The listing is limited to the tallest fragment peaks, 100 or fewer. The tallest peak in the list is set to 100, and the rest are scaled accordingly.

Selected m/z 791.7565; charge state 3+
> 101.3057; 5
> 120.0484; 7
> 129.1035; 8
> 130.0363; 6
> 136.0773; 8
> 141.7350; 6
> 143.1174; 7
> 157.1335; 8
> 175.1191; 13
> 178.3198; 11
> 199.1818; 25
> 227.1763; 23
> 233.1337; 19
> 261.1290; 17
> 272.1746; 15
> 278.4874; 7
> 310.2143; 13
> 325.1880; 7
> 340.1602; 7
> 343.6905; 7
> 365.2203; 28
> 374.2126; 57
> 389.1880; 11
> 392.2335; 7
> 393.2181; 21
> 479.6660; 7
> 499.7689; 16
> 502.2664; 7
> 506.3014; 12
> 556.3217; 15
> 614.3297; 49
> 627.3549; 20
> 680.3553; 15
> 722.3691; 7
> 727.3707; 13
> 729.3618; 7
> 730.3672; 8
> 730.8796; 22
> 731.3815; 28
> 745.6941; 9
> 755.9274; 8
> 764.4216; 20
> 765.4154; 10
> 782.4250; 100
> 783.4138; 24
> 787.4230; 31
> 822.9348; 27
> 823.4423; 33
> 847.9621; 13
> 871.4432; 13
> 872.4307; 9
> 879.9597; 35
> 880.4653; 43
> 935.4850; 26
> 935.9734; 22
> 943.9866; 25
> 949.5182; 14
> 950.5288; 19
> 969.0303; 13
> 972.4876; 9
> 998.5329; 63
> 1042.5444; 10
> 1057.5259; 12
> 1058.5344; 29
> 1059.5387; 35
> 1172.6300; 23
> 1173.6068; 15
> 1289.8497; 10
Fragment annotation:
782.4250,b7-H2O
998.5329,y9
374.2126,b3
880.4653,y16^2+i
879.9597,y16^2
823.4423,y15^2+i
787.4230,y14^2
731.3815,y13^2+i
822.9348,y15^2
935.4850,y17-NH3^2
199.1818,a2
943.9866,y17^2
783.4138,b7-NH3
227.1763,b2
730.8796,y13^2
764.4216,y7
627.3549,y6
233.1337,int LM[Oxidation]-CO
261.1290,int LM[Oxidation]
499.7689,y9^2
556.3217,y5
680.3553,y12^2
272.1746,y2
175.1191,y1
847.9621,y16-CH4SO^2
871.4432,y16-NH3^2
310.2143,b3-CH4SO
389.1880,int M[Oxidation]LQ
1042.5444,b19-H2O^2
325.1880,int LNP
722.3691,y13-NH3^2
Top candidate: LLM[Oxidation]LQNALTTM[Oxidation]LPHHAGLNPR - firm
Modified residues: oxidation on M3 and oxidation on M11 | Backbone bonds with an ion: 14 of 20 | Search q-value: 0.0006 | Species: Homo sapiens | Observed mass: 2372.248 Da | Residues the ladder does not order: T10-L12, P13-H14, G17-N19

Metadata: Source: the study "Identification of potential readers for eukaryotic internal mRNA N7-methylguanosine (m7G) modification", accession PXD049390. The sample material stems from Homo sapiens. The sample: strain: HepG2; material: cell lysate; extract: biotinylated RNA probe streptavidin pull-down; fraction: gel band 02. Digested with trypsin. The spectra were recorded on Orbitrap Fusion Lumos.